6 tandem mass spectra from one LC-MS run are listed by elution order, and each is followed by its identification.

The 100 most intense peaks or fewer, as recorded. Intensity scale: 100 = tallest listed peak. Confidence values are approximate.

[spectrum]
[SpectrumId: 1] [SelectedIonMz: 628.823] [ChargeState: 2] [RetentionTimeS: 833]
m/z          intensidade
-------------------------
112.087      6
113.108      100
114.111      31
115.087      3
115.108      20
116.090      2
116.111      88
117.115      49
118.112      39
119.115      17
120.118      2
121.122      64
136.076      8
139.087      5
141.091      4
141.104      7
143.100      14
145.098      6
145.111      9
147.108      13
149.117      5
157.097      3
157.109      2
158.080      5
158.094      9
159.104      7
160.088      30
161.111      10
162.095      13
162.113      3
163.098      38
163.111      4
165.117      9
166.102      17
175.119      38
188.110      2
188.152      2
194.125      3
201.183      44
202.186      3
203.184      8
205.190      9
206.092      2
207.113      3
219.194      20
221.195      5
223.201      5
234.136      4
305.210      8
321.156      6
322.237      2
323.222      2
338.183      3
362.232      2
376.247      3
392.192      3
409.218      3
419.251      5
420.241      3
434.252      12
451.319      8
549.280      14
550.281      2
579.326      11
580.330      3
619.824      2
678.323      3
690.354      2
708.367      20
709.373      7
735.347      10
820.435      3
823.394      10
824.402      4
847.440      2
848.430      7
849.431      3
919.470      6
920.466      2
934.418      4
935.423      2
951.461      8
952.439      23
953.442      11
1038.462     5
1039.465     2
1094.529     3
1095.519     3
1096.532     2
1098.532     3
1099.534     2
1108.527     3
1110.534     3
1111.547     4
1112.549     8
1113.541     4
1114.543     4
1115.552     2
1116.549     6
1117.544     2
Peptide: [+304.2054]-EDEGIAYR
How sure: confident
Protein match: Peroxiredoxin-1 (A0A3Q1GHG5)
Location: 121-128
Measured neutral mass: 1255.631 Da
Labelled peaks:
reporter ion: 113.108
reporter ion: 116.111
reporter ion: 121.122
reporter ion: 117.115
reporter ion: 118.112
y1: 175.119
reporter ion: 114.111
reporter ion: 115.108
y6: 708.367
reporter ion: 119.115
b2: 549.280
b1: 434.252
y5: 579.326
y7: 823.394
b4: 735.347
y1-NH3: 158.094
Imm-Y: 136.076
whole tag: 305.210
b5: 848.430
y6 iso1: 709.373
y2-NH3: 321.156
b6: 919.470
Imm-R-NH3: 112.087
y7 iso1: 824.402
y2: 338.183
b3: 678.323
y3-NH3: 392.192
y3: 409.218
a5: 820.435
b5 iso1: 849.431
y5 iso1: 580.330
b2 iso1: 550.281
b6 iso1: 920.466
y6-H2O: 690.354
precursor-H2O++: 619.824
reporter ion: 120.118
y1-H2O: 157.109

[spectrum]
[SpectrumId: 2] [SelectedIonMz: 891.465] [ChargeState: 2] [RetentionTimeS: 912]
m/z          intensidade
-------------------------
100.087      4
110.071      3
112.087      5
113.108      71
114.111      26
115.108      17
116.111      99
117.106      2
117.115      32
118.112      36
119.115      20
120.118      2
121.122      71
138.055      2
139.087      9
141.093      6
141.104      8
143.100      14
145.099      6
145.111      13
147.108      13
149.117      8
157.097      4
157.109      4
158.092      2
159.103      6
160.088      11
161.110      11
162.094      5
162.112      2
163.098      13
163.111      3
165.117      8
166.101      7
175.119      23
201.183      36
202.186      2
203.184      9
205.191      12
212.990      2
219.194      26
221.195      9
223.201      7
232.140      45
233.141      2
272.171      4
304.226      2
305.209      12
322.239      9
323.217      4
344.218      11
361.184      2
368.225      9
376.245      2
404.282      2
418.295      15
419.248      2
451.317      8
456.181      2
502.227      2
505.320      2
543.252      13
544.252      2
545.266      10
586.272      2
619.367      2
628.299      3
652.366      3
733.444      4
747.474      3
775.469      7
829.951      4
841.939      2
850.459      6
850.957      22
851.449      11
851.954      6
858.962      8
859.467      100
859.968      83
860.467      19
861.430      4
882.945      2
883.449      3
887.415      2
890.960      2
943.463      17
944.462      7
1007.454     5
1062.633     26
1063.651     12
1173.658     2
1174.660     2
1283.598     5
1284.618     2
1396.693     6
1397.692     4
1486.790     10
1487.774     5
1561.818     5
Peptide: [+304.2054]-LSNRPAFM[+15.9949]PSEGR
How sure: confident
Measured neutral mass: 1780.915 Da
Labelled peaks:
precursor-CH4SO++: 859.467
reporter ion: 116.111
precursor-CH4SO++ iso1: 859.968
reporter ion: 113.108
reporter ion: 121.122
y2: 232.140
reporter ion: 118.112
reporter ion: 117.115
reporter ion: 114.111
y1: 175.119
reporter ion: 119.115
precursor-CH4SO++ iso2: 860.467
y9-CH4SO: 943.463
reporter ion: 115.108
b1: 418.295
whole tag: 305.209
y5: 545.266
b11-CH4SO: 1486.790
y9-CH4SO iso1: 944.462
b4: 775.469
Imm-R-NH3: 112.087
y9: 1007.454
y1-H2O: 157.109
a4: 747.474
y6-CH4SO: 628.299
precursor-NH3++ iso1: 883.449
b8-CH4SO: 1173.658
precursor-NH3++: 882.945
y1-NH3: 158.092
y3: 361.184
b8-CH4SO iso1: 1174.660
b3: 619.367
b2: 505.320
reporter ion: 117.106
reporter ion: 120.118

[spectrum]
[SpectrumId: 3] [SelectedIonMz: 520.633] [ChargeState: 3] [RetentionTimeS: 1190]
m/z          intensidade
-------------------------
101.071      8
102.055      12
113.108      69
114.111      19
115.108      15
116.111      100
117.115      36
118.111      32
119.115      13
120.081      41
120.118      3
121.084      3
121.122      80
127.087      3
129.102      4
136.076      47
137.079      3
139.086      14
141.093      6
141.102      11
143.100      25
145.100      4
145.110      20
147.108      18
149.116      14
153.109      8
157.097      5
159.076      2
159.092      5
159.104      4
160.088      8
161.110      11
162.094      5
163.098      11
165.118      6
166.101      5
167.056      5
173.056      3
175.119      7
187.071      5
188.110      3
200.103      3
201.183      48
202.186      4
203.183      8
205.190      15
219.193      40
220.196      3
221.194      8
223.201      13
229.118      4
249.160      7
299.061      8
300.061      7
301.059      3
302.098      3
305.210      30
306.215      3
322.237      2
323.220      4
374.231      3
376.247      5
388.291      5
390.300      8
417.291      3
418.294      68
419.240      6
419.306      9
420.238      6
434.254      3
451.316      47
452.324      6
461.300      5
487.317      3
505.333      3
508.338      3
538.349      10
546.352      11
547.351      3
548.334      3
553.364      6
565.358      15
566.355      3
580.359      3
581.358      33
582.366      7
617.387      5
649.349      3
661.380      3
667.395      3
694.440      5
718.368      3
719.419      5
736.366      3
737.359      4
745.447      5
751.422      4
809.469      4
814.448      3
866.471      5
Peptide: [+304.2054]-IYIDGENK[+304.2054]
How sure: confident
Measured neutral mass: 1558.877 Da
Labelled peaks:
reporter ion: 116.111
reporter ion: 121.122
reporter ion: 113.108
b1: 418.294
y1: 451.316
Imm-Y: 136.076
reporter ion: 117.115
b2: 581.358
reporter ion: 118.111
whole tag: 305.210
reporter ion: 114.111
y2: 565.358
reporter ion: 115.108
reporter ion: 119.115
Imm-E: 102.055
a1: 390.300
b2 iso1: 582.366
y1 iso1: 452.324
a2: 553.364
b3: 694.440
y4: 751.422
b4: 809.469
y2-NH3: 548.334
y2-H2O: 547.351
whole tag iso1: 306.215
Imm-Y iso1: 137.079
reporter ion: 120.118
internal DGE: 302.098

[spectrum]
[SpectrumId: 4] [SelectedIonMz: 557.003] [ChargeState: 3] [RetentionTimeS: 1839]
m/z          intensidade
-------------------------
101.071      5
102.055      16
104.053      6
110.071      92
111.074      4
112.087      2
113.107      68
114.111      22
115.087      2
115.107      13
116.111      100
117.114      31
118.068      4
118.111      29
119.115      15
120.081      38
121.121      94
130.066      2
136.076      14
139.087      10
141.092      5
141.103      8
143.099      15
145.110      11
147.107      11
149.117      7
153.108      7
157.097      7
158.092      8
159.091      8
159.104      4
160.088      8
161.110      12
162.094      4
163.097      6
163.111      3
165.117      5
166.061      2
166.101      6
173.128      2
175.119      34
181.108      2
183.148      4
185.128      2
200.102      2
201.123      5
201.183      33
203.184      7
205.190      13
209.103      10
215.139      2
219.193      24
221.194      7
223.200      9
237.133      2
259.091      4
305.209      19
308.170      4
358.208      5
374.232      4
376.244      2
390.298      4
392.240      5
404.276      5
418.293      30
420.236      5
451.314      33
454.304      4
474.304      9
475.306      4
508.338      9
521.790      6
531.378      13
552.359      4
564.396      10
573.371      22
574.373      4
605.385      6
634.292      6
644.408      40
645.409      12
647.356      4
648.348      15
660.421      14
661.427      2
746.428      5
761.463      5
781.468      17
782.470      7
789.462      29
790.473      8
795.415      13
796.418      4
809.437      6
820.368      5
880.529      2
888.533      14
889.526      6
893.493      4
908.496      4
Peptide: [+304.2054]-LIEEVHAVVTVR
How sure: confident
Protein match: AP complex subunit sigma (A0A3Q1G844)
Location: 31-42
Measured neutral mass: 1667.987 Da
Labelled peaks:
reporter ion: 116.111
reporter ion: 121.121
Imm-H: 110.071
reporter ion: 113.107
y6: 644.408
y1: 175.119
reporter ion: 117.114
b1: 418.293
reporter ion: 118.111
b4: 789.462
y5: 573.371
reporter ion: 114.111
whole tag: 305.209
y7: 781.468
Imm-E: 102.055
reporter ion: 119.115
b3: 660.421
b5: 888.533
b2: 531.378
reporter ion: 115.107
y6 iso1: 645.409
y4: 474.304
y1-NH3: 158.092
y7 iso1: 782.470
y3-NH3: 358.208
internal VHA: 308.170
y5 iso1: 574.373
Imm-H iso1: 111.074
a1: 390.298
y4 iso1: 475.306
b3 iso1: 661.427
y8: 880.529
Imm-R-NH3: 112.087

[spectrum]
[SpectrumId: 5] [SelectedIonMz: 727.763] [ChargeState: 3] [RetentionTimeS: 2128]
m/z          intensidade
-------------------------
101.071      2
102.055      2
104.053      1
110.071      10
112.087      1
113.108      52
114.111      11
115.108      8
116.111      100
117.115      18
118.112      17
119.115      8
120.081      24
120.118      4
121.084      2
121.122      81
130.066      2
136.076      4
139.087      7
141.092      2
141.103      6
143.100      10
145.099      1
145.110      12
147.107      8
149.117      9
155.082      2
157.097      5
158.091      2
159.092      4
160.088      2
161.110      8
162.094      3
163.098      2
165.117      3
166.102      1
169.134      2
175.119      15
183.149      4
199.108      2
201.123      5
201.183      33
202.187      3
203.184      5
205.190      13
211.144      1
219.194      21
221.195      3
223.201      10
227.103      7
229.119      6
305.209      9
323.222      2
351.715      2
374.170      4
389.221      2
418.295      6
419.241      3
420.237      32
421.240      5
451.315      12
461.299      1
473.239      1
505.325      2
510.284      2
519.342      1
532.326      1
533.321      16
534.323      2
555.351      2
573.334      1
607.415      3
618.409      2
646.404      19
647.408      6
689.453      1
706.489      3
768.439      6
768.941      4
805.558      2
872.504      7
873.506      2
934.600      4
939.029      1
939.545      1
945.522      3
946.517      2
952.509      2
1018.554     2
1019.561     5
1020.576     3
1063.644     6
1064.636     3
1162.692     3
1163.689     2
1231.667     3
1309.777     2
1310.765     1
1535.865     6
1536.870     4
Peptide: [+304.2054]-DILPEFVEEVVK[+304.2054]R
How sure: confident
Protein match: Aldehyde dehydrogenase 9 family, member A1b (A0A3Q1F7A5)
Location: 324-336
Measured neutral mass: 2180.267 Da
Labelled peaks:
reporter ion: 116.111
reporter ion: 121.122
reporter ion: 113.108
b1: 420.237
b3: 646.404
reporter ion: 117.115
reporter ion: 118.112
b2: 533.321
y1: 175.119
reporter ion: 114.111
whole tag: 305.209
reporter ion: 119.115
reporter ion: 115.108
b5: 872.504
y6: 1063.644
y10: 1535.865
b3 iso1: 647.408
y10++: 768.439
b6: 1019.561
b1 iso1: 421.240
y10 iso1: 1536.870
internal PEF: 374.170
y10++ iso1: 768.941
y5: 934.600
reporter ion: 120.118
y2: 607.415
y7: 1162.692
y3: 706.489
b2 iso1: 534.323
y7 iso1: 1163.689
a2: 505.325
y4: 805.558
Imm-E: 102.055
a3: 618.409
b5 iso1: 873.506
y8: 1309.777
y1-NH3: 158.091
y6++: 532.326
internal PEFV: 473.239
Imm-R-NH3: 112.087
y3-NH3: 689.453
y7-NH3++: 573.334

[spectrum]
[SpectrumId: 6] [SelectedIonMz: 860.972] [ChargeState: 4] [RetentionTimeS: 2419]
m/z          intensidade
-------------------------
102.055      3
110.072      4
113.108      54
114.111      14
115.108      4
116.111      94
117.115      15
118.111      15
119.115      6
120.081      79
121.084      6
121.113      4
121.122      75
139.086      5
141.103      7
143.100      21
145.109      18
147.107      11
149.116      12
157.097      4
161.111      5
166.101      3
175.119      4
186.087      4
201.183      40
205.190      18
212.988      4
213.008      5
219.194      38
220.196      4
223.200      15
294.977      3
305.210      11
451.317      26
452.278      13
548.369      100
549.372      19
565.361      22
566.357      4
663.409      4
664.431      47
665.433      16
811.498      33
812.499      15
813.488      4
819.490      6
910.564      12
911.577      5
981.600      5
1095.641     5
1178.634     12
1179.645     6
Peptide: [+304.2054]-FLVFVANFDENDPK[+304.2054]TFEGVDPK[+304.2054]
How sure: probable
Measured neutral mass: 3439.859 Da
Labelled peaks:
y2: 548.369
reporter ion: 116.111
reporter ion: 121.122
reporter ion: 113.108
b3: 664.431
b4: 811.498
y1: 451.317
b2: 565.361
y2 iso1: 549.372
b3 iso1: 665.433
b4 iso1: 812.499
reporter ion: 117.115
reporter ion: 118.111
reporter ion: 114.111
b1: 452.278
y8-H2O: 1178.634
b5: 910.564
whole tag: 305.210
reporter ion: 119.115
y5: 819.490
y8-H2O iso1: 1179.645
b6: 981.600
b7: 1095.641
reporter ion: 115.108
internal GV: 157.097
reporter ion: 121.113
internal AN: 186.087
Imm-E: 102.055

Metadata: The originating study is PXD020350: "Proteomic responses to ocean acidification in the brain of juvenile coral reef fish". Sample from Acanthochromis polyacanthus. Sample conditions: material: whole brain; time: juvenile, 5 weeks old; extract: protein, tryptic peptides, SCX fractionated; mixed channels: control and elevated CO2 (short-term, long-term, inter-generational) for sensitive and tolerant parental phenotypes. Proteolytic enzyme: trypsin. The measurements were made on Q Exactive HF.